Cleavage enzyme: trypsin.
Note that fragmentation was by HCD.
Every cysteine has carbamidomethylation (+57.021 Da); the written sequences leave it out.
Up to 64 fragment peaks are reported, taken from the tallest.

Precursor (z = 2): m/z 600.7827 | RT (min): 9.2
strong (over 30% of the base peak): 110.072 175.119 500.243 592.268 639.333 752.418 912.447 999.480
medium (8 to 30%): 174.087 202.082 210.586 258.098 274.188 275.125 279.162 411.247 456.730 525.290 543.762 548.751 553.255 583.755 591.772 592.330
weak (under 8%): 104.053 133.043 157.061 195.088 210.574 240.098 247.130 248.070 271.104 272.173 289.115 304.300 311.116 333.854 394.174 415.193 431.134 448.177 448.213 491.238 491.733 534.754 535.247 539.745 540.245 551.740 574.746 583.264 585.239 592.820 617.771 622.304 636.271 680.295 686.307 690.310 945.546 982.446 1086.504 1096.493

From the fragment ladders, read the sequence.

Taking the precursor at m/z 600.7827 with its charge of 2+, we get a neutral mass of 1199.551 Da.

Series: y; read from: C-terminus; start: water plus a proton (19.018):
y1 175.119: +156.101 = R
y2 274.188: +99.069 = V
y3 411.247: +137.059 = H
y4 525.290: +114.043 = N
y5 639.333: +114.043 = N
y6 752.418: +113.085 = L/I
y7 912.447: +160.029 = C(+57.02)
y8 999.480: +87.033 = S
y9 1086.504: +87.024 = S
From the end of the y ladder to the whole peptide (MH+): 114.05 = N

b series, N-terminal residue first, counted from a proton (1.007):
b2 202.082: +201.075 = perhaps N + S (order unknown)
b3 289.115: +87.033 = S

The spectrum is assigned to NSSCLNNHVR, calculated mass 1199.547 Da. The steps do not tell L from I, so the letters chosen there are not shown by the ladders.

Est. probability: 99%
Peak identities:
m/z 110.072: immonium H
m/z 133.043: immonium C(cam)
m/z 174.087: a2
m/z 175.119: y1
m/z 202.082: b2
m/z 248.070: internal SC
m/z 271.104: b3-H2O
m/z 274.188: y2
m/z 289.115: b3
m/z 411.247: y3
m/z 431.134: b4-H2O
m/z 448.213: y7-NH3(2+)
m/z 456.730: y7(2+)
m/z 491.238: y8-H2O(2+)
m/z 491.733: y8-NH3(2+)
m/z 500.243: y8(2+)
m/z 525.290: y4
m/z 534.754: y9-H2O(2+)
m/z 535.247: y9-NH3(2+)
m/z 543.762: y9(2+)
m/z 591.772: p-H2O(2+)
m/z 592.268: p-NH3(2+)
m/z 622.304: y5-NH3
m/z 639.333: y5
m/z 752.418: y6
m/z 912.447: y7
m/z 982.446: y8-NH3
m/z 999.480: y8
m/z 1086.504: y9